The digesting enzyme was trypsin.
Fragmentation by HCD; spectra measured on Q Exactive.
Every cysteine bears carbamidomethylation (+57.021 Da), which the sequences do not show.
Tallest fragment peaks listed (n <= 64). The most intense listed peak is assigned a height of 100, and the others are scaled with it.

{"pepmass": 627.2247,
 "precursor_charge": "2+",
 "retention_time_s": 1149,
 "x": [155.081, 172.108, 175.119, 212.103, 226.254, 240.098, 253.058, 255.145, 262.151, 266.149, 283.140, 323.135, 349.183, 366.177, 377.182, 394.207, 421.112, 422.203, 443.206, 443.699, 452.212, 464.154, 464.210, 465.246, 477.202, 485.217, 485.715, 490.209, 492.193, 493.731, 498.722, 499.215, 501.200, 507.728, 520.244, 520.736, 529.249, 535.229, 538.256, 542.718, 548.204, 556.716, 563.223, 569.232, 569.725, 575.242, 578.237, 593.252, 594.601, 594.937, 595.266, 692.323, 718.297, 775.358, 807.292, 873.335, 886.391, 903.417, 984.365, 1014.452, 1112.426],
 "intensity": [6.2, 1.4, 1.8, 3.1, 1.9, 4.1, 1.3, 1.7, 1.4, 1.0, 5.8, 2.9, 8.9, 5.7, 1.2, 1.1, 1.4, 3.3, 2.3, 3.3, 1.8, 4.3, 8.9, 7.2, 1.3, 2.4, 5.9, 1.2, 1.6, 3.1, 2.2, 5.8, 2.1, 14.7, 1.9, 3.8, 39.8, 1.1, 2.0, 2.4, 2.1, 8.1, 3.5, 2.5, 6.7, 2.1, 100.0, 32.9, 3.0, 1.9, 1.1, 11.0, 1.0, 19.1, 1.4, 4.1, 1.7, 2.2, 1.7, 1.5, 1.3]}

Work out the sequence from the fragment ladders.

The uncharged mass of the precursor at m/z 627.2247 (2+) is 1252.435 Da.

y series read C-terminus first; origin at water plus a proton (19.018):
y1 175.119: +156.101 = R
y2 262.151: +87.032 = S
y3 349.183: +87.032 = S
y4 464.210: +115.027 = D
y5 593.252: +129.042 = E
y6 692.323: +99.071 = V
y7 873.335: +181.012 = T(+79.97)
Gap between the last y ion and the whole peptide (MH+): 380.11 = a stretch that the mass alone does not identify

Partial sequence: [380.11 Da]T(+79.97)VEDSSR.

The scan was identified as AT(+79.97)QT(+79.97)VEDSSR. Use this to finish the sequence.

AT(+79.97)Q weighs 380.110, for the gap of 380.11.
Its calculated mass is 1252.437 Da, and the precursor gives 1252.435.

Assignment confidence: 0.99
Peak identities: 578.24 [precursor-H3PO4++], 593.25 [y5], 775.36 [y7-H3PO4], 692.32 [y6], 464.21 [y4], 349.18 [y3], 155.08 [b2-H3PO4], 283.14 [b3-H3PO4], 464.15 [b4-H3PO4], 873.34 [y7], 563.22 [b5-H3PO4], 542.72 [y9-H3PO4++], 903.42 [y8-H3PO4], 501.20 [y8++], 575.24 [y5-H2O], 452.21 [y8-H3PO4++], 175.12 [y1], 984.37 [y8-NH3], 492.19 [y8-H2O++], 807.29 [b7-H3PO4], 262.15 [y2], 253.06 [b2]